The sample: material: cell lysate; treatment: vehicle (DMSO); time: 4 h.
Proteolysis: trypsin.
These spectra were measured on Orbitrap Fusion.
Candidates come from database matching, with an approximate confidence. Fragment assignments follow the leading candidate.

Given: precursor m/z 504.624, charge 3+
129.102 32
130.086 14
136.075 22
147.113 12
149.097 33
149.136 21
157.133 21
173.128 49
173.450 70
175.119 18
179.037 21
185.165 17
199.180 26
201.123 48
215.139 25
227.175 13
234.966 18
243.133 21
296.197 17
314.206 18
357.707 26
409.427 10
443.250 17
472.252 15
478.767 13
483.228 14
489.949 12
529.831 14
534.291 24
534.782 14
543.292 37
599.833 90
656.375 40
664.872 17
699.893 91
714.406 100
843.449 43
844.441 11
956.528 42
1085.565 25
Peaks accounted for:
y1 +R	175.12
y5	714.41
y5²⁺	357.71
y6 +E	843.45
y7 +I	956.53
y7²⁺	478.77
y8 +E	1085.57
y8²⁺	543.29
y9²⁺ +I	599.83
y10²⁺ +I	656.38
y11²⁺ +S	699.89
b2 +IS	201.12
b3 +I	314.21
y8-H2O²⁺	534.29
y8-NH3²⁺	534.78
b3-H2O	296.20
a2	173.13
int II-CO	199.18
int IE-CO	215.14
int II	227.18
int IE	243.13
int SIIE	443.25
ID: ISIIEIEPWKQR 99%
Mods: none; Molecular formula: C70H114N18O19; Matched intensity: 68%; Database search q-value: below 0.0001; Organism: [Clostridium] asparagiforme; Neutral mass: 1510.850 Da